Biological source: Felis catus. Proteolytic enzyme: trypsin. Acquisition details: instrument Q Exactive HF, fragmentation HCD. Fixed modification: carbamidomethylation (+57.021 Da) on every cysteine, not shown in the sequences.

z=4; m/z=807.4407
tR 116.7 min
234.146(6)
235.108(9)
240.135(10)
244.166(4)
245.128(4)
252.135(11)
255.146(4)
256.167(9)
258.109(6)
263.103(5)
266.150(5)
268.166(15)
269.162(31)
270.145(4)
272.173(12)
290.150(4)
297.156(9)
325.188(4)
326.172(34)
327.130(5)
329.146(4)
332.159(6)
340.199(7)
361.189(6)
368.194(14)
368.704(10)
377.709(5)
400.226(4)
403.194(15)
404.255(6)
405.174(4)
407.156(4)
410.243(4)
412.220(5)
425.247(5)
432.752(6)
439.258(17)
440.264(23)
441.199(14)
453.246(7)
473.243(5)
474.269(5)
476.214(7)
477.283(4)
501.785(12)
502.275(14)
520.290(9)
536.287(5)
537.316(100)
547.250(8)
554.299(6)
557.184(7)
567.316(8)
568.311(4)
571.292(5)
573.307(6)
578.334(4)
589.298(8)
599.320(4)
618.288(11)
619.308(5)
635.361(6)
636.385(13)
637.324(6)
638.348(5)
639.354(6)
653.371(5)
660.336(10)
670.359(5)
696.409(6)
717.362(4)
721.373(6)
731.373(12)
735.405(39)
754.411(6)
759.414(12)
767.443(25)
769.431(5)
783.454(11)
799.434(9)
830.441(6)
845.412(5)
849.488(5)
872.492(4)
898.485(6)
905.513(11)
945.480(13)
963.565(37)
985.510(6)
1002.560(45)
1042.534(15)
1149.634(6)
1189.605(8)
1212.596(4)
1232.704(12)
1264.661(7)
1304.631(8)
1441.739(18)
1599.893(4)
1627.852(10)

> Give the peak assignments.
{"y2": 272.17, "y4": 440.26, "y5": 537.32, "y5 2+": 269.16, "y6": 636.39, "y7": 783.45, "y8": 898.49, "y9": 985.51, "y10": 1042.53, "y11": 1189.61, "y12": 1304.63, "y15": 1627.85, "b8": 696.41, "b9": 767.44, "b10 2+": 432.75, "b11": 963.57, "b14": 1232.70, "b19": 1599.89, "b21 2+": 905.51, "y2-NH3": 255.15, "y5-NH3": 520.29, "PAA internal": 240.14, "PTA-H2O internal": 252.14, "PPA internal": 266.15, "APV internal": 268.17, "PTA internal": 270.15, "PAAG internal": 297.16, "PAAGA internal": 368.19, "DFGS internal": 407.16, "PAAGL internal": 410.24, "PLLD internal": 439.26}

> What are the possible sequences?
KPAAGLSAAPVPTAPAAGAPLLDFGSDFVPPAPR
ID confidence: 99%

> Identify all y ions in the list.
y2, y4, y5, y6, y7, y8, y9, y10, y11, y12 and y15.

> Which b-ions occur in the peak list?
b8, b9, b10, b11, b14, b19 and b21.